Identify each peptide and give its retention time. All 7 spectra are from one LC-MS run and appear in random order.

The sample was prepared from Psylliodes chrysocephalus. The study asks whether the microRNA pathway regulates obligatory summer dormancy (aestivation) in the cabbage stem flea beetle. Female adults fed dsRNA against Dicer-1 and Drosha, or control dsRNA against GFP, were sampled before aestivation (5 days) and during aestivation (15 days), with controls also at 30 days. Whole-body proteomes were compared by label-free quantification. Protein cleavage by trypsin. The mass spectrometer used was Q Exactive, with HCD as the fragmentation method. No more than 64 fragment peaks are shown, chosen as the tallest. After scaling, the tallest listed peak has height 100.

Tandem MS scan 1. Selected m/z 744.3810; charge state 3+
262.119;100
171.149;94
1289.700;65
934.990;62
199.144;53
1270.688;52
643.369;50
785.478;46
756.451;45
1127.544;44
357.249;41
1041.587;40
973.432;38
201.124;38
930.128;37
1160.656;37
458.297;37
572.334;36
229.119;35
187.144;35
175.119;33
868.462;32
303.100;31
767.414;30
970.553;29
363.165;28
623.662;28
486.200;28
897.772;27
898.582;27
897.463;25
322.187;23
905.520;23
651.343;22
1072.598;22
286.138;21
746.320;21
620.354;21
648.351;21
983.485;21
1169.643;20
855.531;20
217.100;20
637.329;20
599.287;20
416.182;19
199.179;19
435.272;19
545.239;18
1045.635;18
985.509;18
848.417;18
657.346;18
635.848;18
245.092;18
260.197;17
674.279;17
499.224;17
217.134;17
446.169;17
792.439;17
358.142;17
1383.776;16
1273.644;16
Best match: FNTPMEQITQADVLAHLFR, 0.99
Fragment matches: 175.119 y1 +R | 322.187 y2 +F | 435.272 y3 +L | 572.334 y4 +H | 643.369 y5 +A | 756.451 y6 +L | 970.553 y8 +DV | 1041.587 y9 +A | 1169.643 y10 +Q | 1270.688 y11 +T | 635.848 y11 2+ | 1383.776 y12 +I | 934.990 y16 2+ | 623.662 y16 3+ | 985.509 y17 2+ +T | 657.346 y17 3+ | 262.119 b2 +FN | 363.165 b3 +T | 245.092 b2-NH3 | 286.138 ADV internal | 358.142 PME internal | 486.200 PMEQ internal | 599.287 PMEQI internal
RT (min): 76.2

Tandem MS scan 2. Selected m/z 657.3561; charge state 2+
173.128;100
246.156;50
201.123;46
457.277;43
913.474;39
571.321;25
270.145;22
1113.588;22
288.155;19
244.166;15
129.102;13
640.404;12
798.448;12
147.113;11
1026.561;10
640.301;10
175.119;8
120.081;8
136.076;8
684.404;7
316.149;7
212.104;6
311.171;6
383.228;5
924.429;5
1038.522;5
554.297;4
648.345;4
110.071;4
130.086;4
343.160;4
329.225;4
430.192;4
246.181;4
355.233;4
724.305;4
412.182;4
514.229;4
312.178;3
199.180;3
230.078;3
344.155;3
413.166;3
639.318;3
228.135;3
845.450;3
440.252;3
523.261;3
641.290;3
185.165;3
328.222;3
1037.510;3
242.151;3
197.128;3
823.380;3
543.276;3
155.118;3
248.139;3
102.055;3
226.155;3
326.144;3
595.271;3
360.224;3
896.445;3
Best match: SLSIDNINPNVK, 0.99
Fragment matches: 147.113 y1 +K | 246.181 y2 +V | 360.224 y3 +N | 457.277 y4 +P | 571.321 y5 +N | 684.404 y6 +I | 798.448 y7 +N | 913.474 y8 +D | 1026.561 y9 +I | 1113.588 y10 +S | 201.123 b2 +SL | 288.155 b3 +S | 129.102 y1-H2O | 130.086 y1-NH3 | 440.252 y4-NH3 | 554.297 y5-NH3 | 896.445 y8-NH3 | 270.145 b3-H2O | 383.228 b4-H2O | 173.128 a2 | 212.104 NP internal | 228.135 NI internal | 230.078 DN internal | 311.171 PNV internal | 316.149 SID internal | 326.144 NPN internal | 343.160 IDN internal | 430.192 SIDN internal
RT (min): 37.5

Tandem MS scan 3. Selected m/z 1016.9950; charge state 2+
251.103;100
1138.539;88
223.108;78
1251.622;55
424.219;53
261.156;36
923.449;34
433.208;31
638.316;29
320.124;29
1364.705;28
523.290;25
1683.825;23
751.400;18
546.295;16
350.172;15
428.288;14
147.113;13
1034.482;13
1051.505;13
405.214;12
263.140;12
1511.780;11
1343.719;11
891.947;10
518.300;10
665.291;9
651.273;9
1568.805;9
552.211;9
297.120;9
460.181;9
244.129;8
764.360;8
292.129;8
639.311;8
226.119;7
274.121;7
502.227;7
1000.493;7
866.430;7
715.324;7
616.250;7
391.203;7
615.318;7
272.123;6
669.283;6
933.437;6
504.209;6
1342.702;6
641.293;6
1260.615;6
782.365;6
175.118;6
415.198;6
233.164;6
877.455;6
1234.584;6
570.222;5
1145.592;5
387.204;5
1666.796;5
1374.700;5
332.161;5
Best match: SYVN(+0.98)GFLLSQGDIDVYNK, 0.99
Fragment matches: 147.113 y1 +K | 261.156 y2 +N | 424.219 y3 +Y | 523.290 y4 +V | 638.316 y5 +D | 751.400 y6 +I | 866.430 y7 +D | 923.449 y8 +G | 1051.505 y9 +Q | 1138.539 y10 +S | 1251.622 y11 +L | 1364.705 y12 +L | 1511.780 y13 +F | 1568.805 y14 +G | 1683.825 y15 +N(+0.98) | 891.947 y16 2+ +V | 251.103 b2 +SY | 350.172 b3 +V | 669.283 b6 +N(+0.98)GF | 244.129 y2-NH3 | 1034.482 y9-NH3 | 1666.796 y15-NH3 | 332.161 b3-H2O | 504.209 b5-H2O | 651.273 b6-H2O | 764.360 b7-H2O | 877.455 b8-H2O | 223.108 a2 | 641.293 a6 | 263.140 YV internal | 272.123 VN(+0.98)G internal | 320.124 N(+0.98)GF internal | 433.208 N(+0.98)GFL internal
RT (min): 68.9

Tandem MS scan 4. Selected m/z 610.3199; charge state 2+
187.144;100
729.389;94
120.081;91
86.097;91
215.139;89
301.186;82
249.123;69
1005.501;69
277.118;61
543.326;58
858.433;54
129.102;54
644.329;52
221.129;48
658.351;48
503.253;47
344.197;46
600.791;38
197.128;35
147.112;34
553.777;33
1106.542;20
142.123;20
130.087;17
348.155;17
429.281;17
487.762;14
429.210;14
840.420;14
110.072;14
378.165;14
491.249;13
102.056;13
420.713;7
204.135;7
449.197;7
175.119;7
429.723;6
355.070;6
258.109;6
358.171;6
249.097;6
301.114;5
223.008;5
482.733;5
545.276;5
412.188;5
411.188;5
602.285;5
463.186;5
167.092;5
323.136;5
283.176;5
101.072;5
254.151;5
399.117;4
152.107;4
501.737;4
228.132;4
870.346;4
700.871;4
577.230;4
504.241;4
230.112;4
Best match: ITFEAN(+0.98)NKPGK, 0.95
Fragment matches: 147.112 y1 +K | 204.135 y2 +G | 301.186 y3 +P | 429.281 y4 +K | 543.326 y5 +N | 658.351 y6 +N(+0.98) | 729.389 y7 +A | 858.433 y8 +E | 429.723 y8 2+ | 1005.501 y9 +F | 503.253 y9 2+ | 1106.542 y10 +T | 553.777 y10 2+ | 215.139 b2 +IT | 491.249 b4 +FE | 129.102 y1-H2O | 130.087 y1-NH3 | 283.176 y3-H2O | 840.420 y8-H2O | 420.713 y8-H2O 2+ | 197.128 b2-H2O | 344.197 b3-H2O | 187.144 a2 | 221.129 TF-CO internal | 249.123 TF internal | 277.118 FE internal | 301.114 AN(+0.98)N internal | 348.155 FEA internal | 358.171 N(+0.98)NK internal | 378.165 TFE internal | 429.210 AN(+0.98)NK internal | 86.097 imm L/I | 102.056 imm E | 120.081 imm F
RT (min): 17.8

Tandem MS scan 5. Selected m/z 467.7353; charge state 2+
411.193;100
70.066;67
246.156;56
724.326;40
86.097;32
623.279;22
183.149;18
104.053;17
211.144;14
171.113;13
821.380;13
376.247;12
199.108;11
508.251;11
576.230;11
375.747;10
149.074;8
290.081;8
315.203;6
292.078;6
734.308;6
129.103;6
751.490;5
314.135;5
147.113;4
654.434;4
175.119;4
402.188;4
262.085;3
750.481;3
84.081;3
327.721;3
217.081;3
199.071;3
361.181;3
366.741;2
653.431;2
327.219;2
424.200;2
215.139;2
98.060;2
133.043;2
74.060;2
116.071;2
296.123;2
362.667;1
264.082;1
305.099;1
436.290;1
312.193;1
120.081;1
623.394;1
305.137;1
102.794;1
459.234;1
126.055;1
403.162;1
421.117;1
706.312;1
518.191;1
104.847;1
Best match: LPTDFDAR, 0.99
Fragment matches: 175.119 y1 +R | 246.156 y2 +A | 361.181 y3 +D | 508.251 y4 +F | 623.279 y5 +D | 724.326 y6 +T | 362.667 y6 2+ | 821.380 y7 +P | 411.193 y7 2+ | 211.144 b2 +LP | 312.193 b3 +T | 706.312 y6-H2O | 402.188 y7-H2O 2+ | 183.149 a2 | 171.113 PT-CO internal | 199.071 TD-H2O internal | 199.108 PT internal | 217.081 TD internal | 296.123 PTD-H2O internal | 314.135 PTD internal | 576.230 PTDFD internal | 70.066 imm P | 74.060 imm T | 86.097 imm L/I | 120.081 imm F
RT (min): 26.8

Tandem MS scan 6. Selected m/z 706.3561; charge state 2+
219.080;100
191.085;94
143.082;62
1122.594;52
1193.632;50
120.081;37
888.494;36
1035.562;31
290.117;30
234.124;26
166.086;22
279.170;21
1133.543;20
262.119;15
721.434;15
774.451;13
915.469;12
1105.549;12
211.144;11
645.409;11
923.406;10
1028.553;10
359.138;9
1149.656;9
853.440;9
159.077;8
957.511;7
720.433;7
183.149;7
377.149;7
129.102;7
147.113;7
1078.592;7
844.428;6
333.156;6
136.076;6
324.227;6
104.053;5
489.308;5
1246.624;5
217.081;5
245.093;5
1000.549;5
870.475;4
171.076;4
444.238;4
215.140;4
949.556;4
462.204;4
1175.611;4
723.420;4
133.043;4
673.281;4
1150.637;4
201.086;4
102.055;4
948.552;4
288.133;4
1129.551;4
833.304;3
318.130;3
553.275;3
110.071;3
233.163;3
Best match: SMASFNERPIIF, 0.99
Fragment matches: 166.086 y1 +F | 279.170 y2 +I | 489.308 y4 +PI | 645.409 y5 +R | 774.451 y6 +E | 888.494 y7 +N | 1035.562 y8 +F | 1122.594 y9 +S | 1193.632 y10 +A | 219.080 b2 +SM | 290.117 b3 +A | 377.149 b4 +S | 923.406 b8 | 462.204 b8 2+ | 1133.543 b10 +PI | 1246.624 b11 +I | 1175.611 y10-H2O | 359.138 b4-H2O | 191.085 a2 | 262.119 a3 | 1105.549 a10 | 159.077 AS internal | 183.149 PI-CO internal | 211.144 PI internal | 324.227 PII internal | 102.055 imm E | 104.053 imm M | 120.081 imm F
RT (min): 57.4

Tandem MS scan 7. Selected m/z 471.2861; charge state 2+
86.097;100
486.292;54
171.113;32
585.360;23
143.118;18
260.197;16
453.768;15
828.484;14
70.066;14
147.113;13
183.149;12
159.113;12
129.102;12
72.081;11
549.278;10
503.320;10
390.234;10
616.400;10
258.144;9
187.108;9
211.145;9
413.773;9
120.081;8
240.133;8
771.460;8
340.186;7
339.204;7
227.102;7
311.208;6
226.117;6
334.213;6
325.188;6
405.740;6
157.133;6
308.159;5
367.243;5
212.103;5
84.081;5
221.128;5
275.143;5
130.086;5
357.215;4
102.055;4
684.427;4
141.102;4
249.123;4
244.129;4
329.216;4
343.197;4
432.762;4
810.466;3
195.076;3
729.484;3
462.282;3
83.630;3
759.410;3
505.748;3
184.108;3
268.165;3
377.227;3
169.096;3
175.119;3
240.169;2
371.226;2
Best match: LGSVVPELK, 0.99
Fragment matches: 147.113 y1 +K | 260.197 y2 +L | 486.292 y4 +PE | 585.360 y5 +V | 684.427 y6 +V | 771.460 y7 +S | 828.484 y8 +G | 171.113 b2 +LG | 258.144 b3 +S | 357.215 b4 +V | 129.102 y1-H2O | 130.086 y1-NH3 | 371.226 y3-H2O | 377.227 y7-H2O 2+ | 810.466 y8-H2O | 405.740 y8-H2O 2+ | 240.133 b3-H2O | 339.204 b4-H2O | 143.118 a2 | 329.216 a4 | 462.282 prec-H2O 2+ | 159.113 SV-CO internal | 169.096 SV-H2O internal | 187.108 SV internal | 226.117 GSV-H2O internal | 227.102 PE internal | 244.129 GSV internal | 340.186 PEL internal | 343.197 GSVV internal | 70.066 imm P | 72.081 imm V | 84.081 imm K-NH3 | 86.097 imm L/I | 102.055 imm E
RT (min): 33.8